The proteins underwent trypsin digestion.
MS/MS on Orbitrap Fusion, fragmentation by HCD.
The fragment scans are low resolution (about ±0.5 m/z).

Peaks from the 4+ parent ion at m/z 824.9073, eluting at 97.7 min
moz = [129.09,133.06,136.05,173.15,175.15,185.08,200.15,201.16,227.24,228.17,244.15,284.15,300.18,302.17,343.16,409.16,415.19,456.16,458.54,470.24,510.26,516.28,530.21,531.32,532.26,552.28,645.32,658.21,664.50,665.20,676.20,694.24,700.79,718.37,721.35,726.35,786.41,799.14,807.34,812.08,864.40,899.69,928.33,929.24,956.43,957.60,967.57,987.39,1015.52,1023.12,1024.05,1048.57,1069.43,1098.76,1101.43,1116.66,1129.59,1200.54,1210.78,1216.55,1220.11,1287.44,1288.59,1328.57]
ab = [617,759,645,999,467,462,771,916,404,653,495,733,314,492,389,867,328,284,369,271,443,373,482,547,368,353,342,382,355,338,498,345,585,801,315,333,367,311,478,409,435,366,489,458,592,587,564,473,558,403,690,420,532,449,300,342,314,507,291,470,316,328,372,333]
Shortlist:
#1 SLIAGHM[+15.9949]TEIMQLLNLDLADDSLM[+15.9949]ETPHR (high)
Elemental formula: C139H230N38O48S3
Mass error: +3.5 ppm
Matched intensity: 29%
Precursor neutral mass: 3295.600 Da
Residues the ladder does not order: S1-L2, I3-M7, T8-E9, L14-L18, D21-L23, M24-E25, P27-H28
Fragment ions: 173.15 [a2+] | 175.15 [y1+] | 201.16 [b2+] | 409.16 [y3+] | 510.26 [y4+] | 721.35 [b13++] | 726.35 [b7+] | 786.41 [y6+] | 928.33 [y16++] | 956.43 [b9+] | 1069.43 [b10+] | 1098.76 [b20++] | 1101.43 [y9+] | 1200.54 [b11+] | 1216.55 [y10+] | 1287.44 [y11+] | 1328.57 [b12+]